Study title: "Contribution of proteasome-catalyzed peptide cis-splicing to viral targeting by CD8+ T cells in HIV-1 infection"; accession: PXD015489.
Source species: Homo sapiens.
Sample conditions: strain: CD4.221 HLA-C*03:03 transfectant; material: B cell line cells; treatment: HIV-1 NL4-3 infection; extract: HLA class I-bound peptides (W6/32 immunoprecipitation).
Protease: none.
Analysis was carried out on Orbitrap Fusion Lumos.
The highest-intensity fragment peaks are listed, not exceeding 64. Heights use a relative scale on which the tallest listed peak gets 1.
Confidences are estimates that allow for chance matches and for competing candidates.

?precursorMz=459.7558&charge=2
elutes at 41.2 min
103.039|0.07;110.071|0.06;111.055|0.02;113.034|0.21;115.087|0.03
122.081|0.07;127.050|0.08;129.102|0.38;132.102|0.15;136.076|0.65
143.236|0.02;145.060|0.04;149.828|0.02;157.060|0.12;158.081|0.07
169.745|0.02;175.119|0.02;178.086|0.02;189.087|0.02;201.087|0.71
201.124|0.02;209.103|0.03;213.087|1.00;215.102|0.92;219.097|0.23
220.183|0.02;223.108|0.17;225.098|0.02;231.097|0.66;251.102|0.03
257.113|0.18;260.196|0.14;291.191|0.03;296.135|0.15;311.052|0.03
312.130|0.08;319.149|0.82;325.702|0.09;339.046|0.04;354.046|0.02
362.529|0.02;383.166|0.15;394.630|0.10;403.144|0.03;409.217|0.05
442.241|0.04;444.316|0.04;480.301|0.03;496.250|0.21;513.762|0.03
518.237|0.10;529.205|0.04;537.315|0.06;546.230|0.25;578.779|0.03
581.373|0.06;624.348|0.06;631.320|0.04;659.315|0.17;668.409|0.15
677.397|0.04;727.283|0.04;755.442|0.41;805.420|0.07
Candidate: YSSHALKL
Probability: 0.99
Mods: none
Precursor error: -0.0 ppm
Bond coverage: 7 of 7
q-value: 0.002
Protein: Constitutive coactivator of PPAR-gamma-like protein 2 (FAM120C, Q9NX05)
Position in protein: 273-280
Precursor neutral mass: 917.497 Da
Ion assignments:
110.071 → H immonium
132.102 → y1
136.076 → Y immonium
223.108 → a2
251.102 → b2
260.196 → y2
291.191 → y5 2+
296.135 → int. SHA
312.130 → int. SSH
325.702 → y6-H2O 2+
383.166 → int. SSHA
409.217 → int. SHAL
444.316 → y4
518.237 → a5
546.230 → b5
581.373 → y5
631.320 → a6
659.315 → b6
668.409 → y6
755.442 → y7